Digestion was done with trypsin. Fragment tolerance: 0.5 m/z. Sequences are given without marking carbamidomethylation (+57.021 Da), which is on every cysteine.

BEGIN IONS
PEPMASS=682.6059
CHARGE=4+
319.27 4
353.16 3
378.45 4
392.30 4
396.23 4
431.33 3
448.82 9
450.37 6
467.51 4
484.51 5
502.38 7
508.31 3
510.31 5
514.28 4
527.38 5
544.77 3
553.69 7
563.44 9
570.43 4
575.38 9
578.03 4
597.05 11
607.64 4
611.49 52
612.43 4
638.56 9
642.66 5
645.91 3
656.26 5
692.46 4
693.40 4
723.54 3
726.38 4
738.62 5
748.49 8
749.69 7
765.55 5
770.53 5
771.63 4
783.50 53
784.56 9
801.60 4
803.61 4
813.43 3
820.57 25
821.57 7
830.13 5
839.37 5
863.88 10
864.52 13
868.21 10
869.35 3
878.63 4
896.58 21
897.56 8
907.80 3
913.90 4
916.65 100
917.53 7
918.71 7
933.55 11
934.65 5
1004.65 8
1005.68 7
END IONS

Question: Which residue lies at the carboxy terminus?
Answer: Lysine, K.

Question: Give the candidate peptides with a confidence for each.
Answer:
* VLLSAIEGIPGSDYVNANYIDGYRK (99%)

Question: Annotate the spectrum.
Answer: 448.82 is b9 2+ or y7-H2O 2+; 611.49 is y16 3+; 638.56 is y5; 726.38 is b7; 783.50 is b8; 784.56 is b8 M+1; 868.21 is y15 2+; 896.58 is b9; 897.56 is b9 M+1; 916.65 is y16 2+

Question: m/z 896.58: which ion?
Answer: Assignment for m/z 896.58: b9, i.e. the first 9 residues (VLLSAIEGI), charge 1+.

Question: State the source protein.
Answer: Receptor-type tyrosine-protein phosphatase delta (Ptprd, Q64487, Mus musculus), residues 1397 to 1421; the same sequence is also encoded elsewhere (other genes: 2).

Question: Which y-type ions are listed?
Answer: y5, y15 and y16.

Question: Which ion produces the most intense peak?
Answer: Peak at m/z 916.65, assigned y16 2+: the last 16 residues (PGSDYVNANYIDGYRK), charge 2+.